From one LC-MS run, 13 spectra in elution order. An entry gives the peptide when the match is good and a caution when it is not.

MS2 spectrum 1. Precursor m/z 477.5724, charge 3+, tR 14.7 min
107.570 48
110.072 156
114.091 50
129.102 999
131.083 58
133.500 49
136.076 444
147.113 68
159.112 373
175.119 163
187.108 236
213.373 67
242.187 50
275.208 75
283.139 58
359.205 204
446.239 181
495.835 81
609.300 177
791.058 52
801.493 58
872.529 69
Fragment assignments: 175.119 (y1+ +R), 359.205 (y3+ +PS), 446.239 (y4+ +S), 609.300 (y5+ +Y), 110.072 (imm(H)), 136.076 (imm(Y))
Top candidate: IAHGVDTGAYSPSR
ID confidence: 90%
Explained intensity: 36%
Bond coverage: 4 of 13
Measured neutral mass: 1429.695 Da
Residues the ladder does not order: I1-A9, P12-S13

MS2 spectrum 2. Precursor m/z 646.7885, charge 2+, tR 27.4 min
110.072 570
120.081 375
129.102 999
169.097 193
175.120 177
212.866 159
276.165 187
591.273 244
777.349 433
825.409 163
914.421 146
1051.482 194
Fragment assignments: 175.120 (y1+ +R), 276.165 (y2+ +T), 591.273 (y5+ +GEE), 777.349 (y6+ +W), 914.421 (y7+ +H), 110.072 (imm(H)), 120.081 (imm(F))
Top candidate: GSSFHWGEETR
ID confidence: 99%
Explained intensity: 56%
Bond coverage: 5 of 10
Measured neutral mass: 1291.562 Da
Residues the ladder does not order: G1-F4, G7-E9

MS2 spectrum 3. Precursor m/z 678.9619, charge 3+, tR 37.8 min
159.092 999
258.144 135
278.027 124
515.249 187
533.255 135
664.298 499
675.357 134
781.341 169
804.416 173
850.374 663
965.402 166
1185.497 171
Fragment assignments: 533.255 (y4+), 664.298 (y5+ +M), 850.374 (y6+ +W), 965.402 (y7+ +D), 781.341 (b8+), 1185.497 (b12+), 258.144 (y2-H2O+), 515.249 (y4-H2O+), 159.092 (imm(W))
Top candidate: LGETHDGASTTDWMEQEK
ID confidence: 90%
Explained intensity: 88%
Bond coverage: 5 of 17
Measured neutral mass: 2033.864 Da
Residues the ladder does not order: L1-A8, S9-T11, E15-K18

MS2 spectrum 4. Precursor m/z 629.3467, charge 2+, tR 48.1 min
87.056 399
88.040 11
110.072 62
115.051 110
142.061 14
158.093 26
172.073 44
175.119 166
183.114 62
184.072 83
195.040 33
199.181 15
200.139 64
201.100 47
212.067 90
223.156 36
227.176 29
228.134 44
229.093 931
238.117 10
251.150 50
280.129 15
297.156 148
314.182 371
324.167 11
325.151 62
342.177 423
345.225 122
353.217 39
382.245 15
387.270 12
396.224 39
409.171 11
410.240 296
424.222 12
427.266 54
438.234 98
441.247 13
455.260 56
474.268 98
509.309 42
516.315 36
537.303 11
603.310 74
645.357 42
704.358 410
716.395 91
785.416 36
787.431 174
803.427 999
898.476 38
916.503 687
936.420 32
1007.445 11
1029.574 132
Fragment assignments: 175.119 (y1+ +R), 345.225 (y3+ +GI), 474.268 (y4+ +E), 603.310 (y5+ +E), 704.358 (y6+ +T), 803.427 (y7+ +V), 916.503 (y8+ +I), 115.051 (b2+ +GG), 229.093 (b3+ +N), 342.177 (b4+ +L), 455.260 (b5+ +I), 158.093 (y1-NH3+), 785.416 (y7-H2O+), 212.067 (b3-NH3+), 324.167 (b4-H2O+), 325.151 (b4-NH3+), 438.234 (b5-NH3+), 537.303 (b6-NH3+), 87.056 (a2+), 201.100 (a3+), 314.182 (a4+), 427.266 (a5+), 172.073 (internal-GN), 199.181 (internal-LI-CO), 200.139 (internal-NL-CO), 227.176 (internal-LI), 228.134 (internal-NL)
Top candidate: GGNLIVTEEGIR
ID confidence: 99%
Explained intensity: 78%
Bond coverage: 9 of 11
Measured neutral mass: 1256.679 Da
Residues the ladder does not order: G10-I11
Further peaks fit a co-eluting peptide: NNLEAAEEIVR [z=2] - 387.270 (y3+), 516.315 (y4+), 645.357 (y5+), 716.395 (y6+), 787.431 (y7+)

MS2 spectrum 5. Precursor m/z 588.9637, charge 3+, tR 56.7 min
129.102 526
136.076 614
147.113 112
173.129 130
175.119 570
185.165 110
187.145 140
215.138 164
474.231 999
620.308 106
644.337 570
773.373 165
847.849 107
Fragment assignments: 175.119 (y1+ +R), 474.231 (y4+ +PSD), 644.337 (y6+ +GL), 773.373 (y7+ +E), 215.138 (b2+ +LT), 620.308 (b6+), 187.145 (a2+), 136.076 (imm(Y))
Top candidate: LTYAGNTASLEGLPSDR
ID confidence: 90%
Explained intensity: 77%
Bond coverage: 6 of 16
Measured neutral mass: 1763.869 Da
Residues the ladder does not order: L1-T2, Y3-N6, T7-L10, G12-L13, P14-D16

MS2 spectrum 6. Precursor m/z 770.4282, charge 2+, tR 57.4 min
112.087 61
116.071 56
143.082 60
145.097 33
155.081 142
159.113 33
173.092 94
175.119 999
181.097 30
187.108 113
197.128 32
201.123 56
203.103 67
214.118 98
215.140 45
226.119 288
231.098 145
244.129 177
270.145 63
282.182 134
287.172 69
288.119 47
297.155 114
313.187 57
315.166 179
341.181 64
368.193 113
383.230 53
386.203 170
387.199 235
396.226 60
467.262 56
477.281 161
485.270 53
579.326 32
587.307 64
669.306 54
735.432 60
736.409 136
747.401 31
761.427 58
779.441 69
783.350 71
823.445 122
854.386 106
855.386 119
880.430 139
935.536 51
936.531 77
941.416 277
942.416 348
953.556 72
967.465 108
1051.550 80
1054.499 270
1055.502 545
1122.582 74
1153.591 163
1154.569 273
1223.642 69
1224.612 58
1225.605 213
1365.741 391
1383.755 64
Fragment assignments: 175.119 (y1+ +R), 387.199 (y3+ +PD), 953.556 (y8+), 477.281 (y8++), 187.108 (b2+ +VS), 587.307 (b6+), 1365.741 (b13+), 735.432 (y6-H2O+), 736.409 (y6-NH3+), 823.445 (y7-NH3+), 935.536 (y8-H2O+), 936.531 (y8-NH3+), 1051.550 (y9-NH3+), 1223.642 (y11-NH3+), 282.182 (b3-H2O+), 383.230 (b4-H2O+), 159.113 (a2+), 761.427 (prec-H2O++), 288.119 (internal-TAD), 579.326 (internal-PLRPD), 112.087 (imm(R-NH3))
Top candidate: VSLTADLSPLRPDR
ID confidence: 90%
Explained intensity: 36%
Bond coverage: 4 of 13
Measured neutral mass: 1538.842 Da
Residues the ladder does not order: V1-S2, L3-D6, L7-R11, P12-D13
Further peaks fit a co-eluting peptide: ATAAAVLSANYMAER [z=2] - 173.092 (b2+), 244.129 (b3+), 315.166 (b4+), 386.203 (b5+), 485.270 (b6+), 669.306 (y5+), 783.350 (y6+), 854.386 (y7+), 941.416 (y8+), 1054.499 (y9+), 1224.612 (y11+)

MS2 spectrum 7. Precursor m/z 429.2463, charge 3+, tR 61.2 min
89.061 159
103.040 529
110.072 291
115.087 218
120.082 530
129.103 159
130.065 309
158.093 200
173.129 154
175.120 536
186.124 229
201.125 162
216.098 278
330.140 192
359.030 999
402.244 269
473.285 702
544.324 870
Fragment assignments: 175.120 (y1+ +R), 402.244 (y3+ +QV), 473.285 (y4+ +A), 544.324 (y5+ +A), 216.098 (b2+ +SQ), 330.140 (b3+ +N), 158.093 (y1-NH3+), 173.129 (internal-LS-CO), 201.125 (internal-LS)
Top candidate: SQNVLSLAAQVR
ID confidence: 99%
Explained intensity: 50%
Bond coverage: 6 of 11
Measured neutral mass: 1284.717 Da
Residues the ladder does not order: S1-Q2, V4-L7, Q10-V11

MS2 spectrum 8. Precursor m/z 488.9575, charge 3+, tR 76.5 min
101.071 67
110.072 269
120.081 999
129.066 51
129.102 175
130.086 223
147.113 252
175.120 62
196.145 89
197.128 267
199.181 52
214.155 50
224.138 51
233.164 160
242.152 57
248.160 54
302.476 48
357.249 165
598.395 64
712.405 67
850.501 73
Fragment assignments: 147.113 (y1+ +K), 357.249 (y3+ +PL), 598.395 (y6+ +AGL), 242.152 (b2+ +QL), 129.102 (y1-H2O+), 130.086 (y1-NH3+), 224.138 (b2-H2O+), 712.405 (b6-H2O+), 101.071 (a1+), 214.155 (a2+), 129.066 (internal-AG), 110.072 (imm(H)), 120.081 (imm(F))
Top candidate: QLFLIDHAGLPLK
ID confidence: 90%
Explained intensity: 76%
Bond coverage: 4 of 12
Measured neutral mass: 1463.851 Da
Residues the ladder does not order: Q1-L2, F3-H7, A8-L10, P11-L12

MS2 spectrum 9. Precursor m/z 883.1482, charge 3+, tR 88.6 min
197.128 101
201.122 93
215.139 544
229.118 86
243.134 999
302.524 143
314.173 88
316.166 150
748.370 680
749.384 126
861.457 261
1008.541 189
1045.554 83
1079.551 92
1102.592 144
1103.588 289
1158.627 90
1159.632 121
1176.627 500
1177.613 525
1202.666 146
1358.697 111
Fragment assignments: 748.370 (y7+), 861.457 (y8+ +I), 1008.541 (y9+ +F), 1079.551 (y10+ +A), 1176.627 (y11+ +P), 243.134 (b2+ +LE), 314.173 (b3+ +A), 1358.697 (b12+), 1158.627 (y21-H2O++), 215.139 (a2+), 197.128 (internal-PV), 316.166 (internal-PAF)
Top candidate: LEAPVINIHHSFLPAFIGANPYAR
ID confidence: 90%
Explained intensity: 68%
Bond coverage: 8 of 23
Measured neutral mass: 2646.423 Da
Residues the ladder does not order: L1-E2, P4-F12, G18-R24

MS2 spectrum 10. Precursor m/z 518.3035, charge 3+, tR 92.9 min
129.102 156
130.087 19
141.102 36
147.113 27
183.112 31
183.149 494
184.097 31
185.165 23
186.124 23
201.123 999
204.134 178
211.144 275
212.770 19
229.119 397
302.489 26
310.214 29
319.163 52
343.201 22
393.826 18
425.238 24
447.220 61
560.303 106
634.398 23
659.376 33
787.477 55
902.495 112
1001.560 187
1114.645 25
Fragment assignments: 147.113 (y1+ +K), 204.134 (y2+ +G), 319.163 (y3+ +D), 447.220 (y4+ +Q), 560.303 (y5+ +I), 659.376 (y6+ +V), 787.477 (y7+ +K), 902.495 (y8+ +D), 1001.560 (y9+ +V), 1114.645 (y10+ +I), 229.119 (b2+ +DL), 129.102 (y1-H2O+), 130.087 (y1-NH3+), 186.124 (y2-H2O+), 201.123 (a2+), 183.149 (internal-LP-CO), 211.144 (internal-LP), 310.214 (internal-PIV), 425.238 (internal-PIVD)
Top candidate: DLLPIVDKVIQDGK
ID confidence: 99%
Explained intensity: 93%
Bond coverage: 11 of 13
Measured neutral mass: 1551.889 Da
Residues the ladder does not order: D1-L2, L3-P4

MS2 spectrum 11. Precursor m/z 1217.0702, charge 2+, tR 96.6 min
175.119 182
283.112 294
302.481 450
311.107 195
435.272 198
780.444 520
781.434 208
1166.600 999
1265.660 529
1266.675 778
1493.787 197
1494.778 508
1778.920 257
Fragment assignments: 175.119 (y1+ +R), 435.272 (y3+ +FL), 780.444 (y6+ +PTF), 1166.600 (y10+), 1265.660 (y11+ +V), 1493.787 (y13+ +DI), 311.107 (b2+ +M[Oxidation]Y), 283.112 (a2+)
Top candidate: M[Oxidation]YSEEGNLDIVGNNTPTFFLR
ID confidence: 90%
Explained intensity: 59%
Bond coverage: 7 of 20
Measured neutral mass: 2432.126 Da
Residues the ladder does not order: M1-Y2, S3-L8, D9-I10, G12-T15, P16-F18, F19-L20

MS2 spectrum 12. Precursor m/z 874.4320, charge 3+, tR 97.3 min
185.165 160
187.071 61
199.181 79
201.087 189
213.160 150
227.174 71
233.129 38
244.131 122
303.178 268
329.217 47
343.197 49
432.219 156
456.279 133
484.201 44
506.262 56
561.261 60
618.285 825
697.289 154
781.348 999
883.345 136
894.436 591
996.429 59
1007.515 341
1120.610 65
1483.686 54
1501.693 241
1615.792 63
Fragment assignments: 303.178 (y2+ +QR), 432.219 (y3+ +E), 561.261 (y4+ +E), 618.285 (y5+ +G), 781.348 (y6+ +Y), 894.436 (y7+ +L), 1007.515 (y8+ +L), 1120.610 (y9+ +I), 213.160 (b2+ +VL), 456.279 (b5+ +SGV), 1501.693 (b14+), 1483.686 (b14-H2O+), 185.165 (a2+), 187.071 (internal-GE), 199.181 (internal-IL-CO), 227.174 (internal-IL), 244.131 (internal-SGV), 697.289 (internal-PYGTYD)
Top candidate: VLSGVYPYGTYDGEILLYGEEQR
ID confidence: 50%
Close rivals: VLSGVYPYGSYEGEILLYGEEQR [40%]
The evidence is split between these peptides.
Measured neutral mass: 2620.274 Da

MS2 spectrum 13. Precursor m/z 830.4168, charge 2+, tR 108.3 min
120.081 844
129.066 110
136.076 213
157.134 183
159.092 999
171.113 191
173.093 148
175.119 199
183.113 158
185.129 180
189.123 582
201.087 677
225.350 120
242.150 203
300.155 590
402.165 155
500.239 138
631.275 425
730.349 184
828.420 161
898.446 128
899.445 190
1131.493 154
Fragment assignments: 189.123 (y2+ +IG), 201.087 (b2+ +AE), 300.155 (b3+ +V), 500.239 (b5+ +AE), 631.275 (b6+ +M), 730.349 (b7+ +V), 1131.493 (b11+), 171.113 (y2-H2O+), 242.150 (y3-H2O+), 173.093 (a2+), 129.066 (internal-GA), 157.134 (internal-AI-CO), 185.129 (internal-AI), 402.165 (internal-SADQ)
Top candidate: AEVAEMVSADQVLGAIG
ID confidence: 90%
Explained intensity: 57%
Bond coverage: 7 of 16
Measured neutral mass: 1658.819 Da
Residues the ladder does not order: A1-E2, A4-E5, S8-Q11, V12-A15, I16-G17

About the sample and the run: organism=Microbacterium sp. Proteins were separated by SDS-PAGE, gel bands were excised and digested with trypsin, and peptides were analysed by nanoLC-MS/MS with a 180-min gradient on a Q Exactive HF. Sample details: strain: HG3. Protein digestion was performed with trypsin. The mass spectrometer was Q Exactive HF.